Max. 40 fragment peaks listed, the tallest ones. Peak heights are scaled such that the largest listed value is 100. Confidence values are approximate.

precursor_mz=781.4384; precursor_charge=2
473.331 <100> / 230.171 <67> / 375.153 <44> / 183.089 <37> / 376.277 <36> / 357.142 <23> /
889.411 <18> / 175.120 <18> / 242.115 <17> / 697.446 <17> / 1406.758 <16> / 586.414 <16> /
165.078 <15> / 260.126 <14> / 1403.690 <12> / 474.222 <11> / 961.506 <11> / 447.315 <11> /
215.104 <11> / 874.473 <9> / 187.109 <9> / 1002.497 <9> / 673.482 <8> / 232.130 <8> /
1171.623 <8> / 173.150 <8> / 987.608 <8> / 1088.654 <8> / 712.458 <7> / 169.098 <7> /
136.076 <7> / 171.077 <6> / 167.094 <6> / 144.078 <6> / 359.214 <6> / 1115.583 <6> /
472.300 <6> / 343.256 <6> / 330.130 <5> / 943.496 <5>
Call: [+229.1629]-EGESAADLIAK[+229.1629] (confidence 55%)
Observed mass: 1560.862 Da
Assignments:
230.171	cleaved tag
359.214	b1
376.277	y1
447.315	y2
673.482	y4
889.411	b7
1002.497	b8
1115.583	b9

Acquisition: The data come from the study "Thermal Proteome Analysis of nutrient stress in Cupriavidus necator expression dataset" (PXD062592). The analysed material came from Cupriavidus necator H16. Sample conditions: strain: H16; material: cells. Protease for the digest: trypsin. The data come from Q Exactive. Fragment m/z values are singly charged equivalents where a charge could be assigned, and as recorded otherwise.